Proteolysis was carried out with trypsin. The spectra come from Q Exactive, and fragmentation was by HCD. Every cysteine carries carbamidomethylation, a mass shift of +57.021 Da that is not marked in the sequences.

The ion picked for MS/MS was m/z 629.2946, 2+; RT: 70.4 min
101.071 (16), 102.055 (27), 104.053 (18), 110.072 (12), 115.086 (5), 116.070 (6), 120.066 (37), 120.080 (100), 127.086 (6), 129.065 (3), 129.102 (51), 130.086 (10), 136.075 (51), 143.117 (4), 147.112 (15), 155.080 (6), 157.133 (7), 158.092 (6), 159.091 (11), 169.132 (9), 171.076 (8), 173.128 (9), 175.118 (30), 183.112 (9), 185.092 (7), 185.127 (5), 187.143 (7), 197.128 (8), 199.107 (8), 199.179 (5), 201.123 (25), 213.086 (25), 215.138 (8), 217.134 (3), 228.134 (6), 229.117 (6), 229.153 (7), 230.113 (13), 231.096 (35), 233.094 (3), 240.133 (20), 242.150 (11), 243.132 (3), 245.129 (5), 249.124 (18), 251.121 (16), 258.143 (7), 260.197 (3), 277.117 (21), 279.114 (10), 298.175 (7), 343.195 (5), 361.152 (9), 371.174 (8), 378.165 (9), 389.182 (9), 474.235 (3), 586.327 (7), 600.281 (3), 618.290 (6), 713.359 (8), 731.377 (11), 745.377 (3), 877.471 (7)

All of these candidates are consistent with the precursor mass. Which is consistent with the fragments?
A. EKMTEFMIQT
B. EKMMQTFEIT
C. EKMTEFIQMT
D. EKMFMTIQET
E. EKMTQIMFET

Option E: EKMTQIMFET. Count the b and y ions that match: 3 for A, 3 for B, 3 for C, 3 for D and 5 for E.

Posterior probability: 0.99
Identified fragments: 120.080 is imm. F, 120.066 is y(1), 231.096 is y(2)-H2O, 102.055 is a(1), 240.133 is b(2)-H2O, 104.053 is imm. M, 101.071 is imm. Q, 731.377 is b(6), 378.165 is y(3)-H2O, 361.152 is int(MTQ), 389.182 is b(3), 713.359 is b(6)-H2O, 371.174 is b(3)-H2O, 258.143 is b(2), 618.290 is b(5), 343.195 is int(TQI), 474.235 is int(MTQI), 600.281 is b(5)-H2O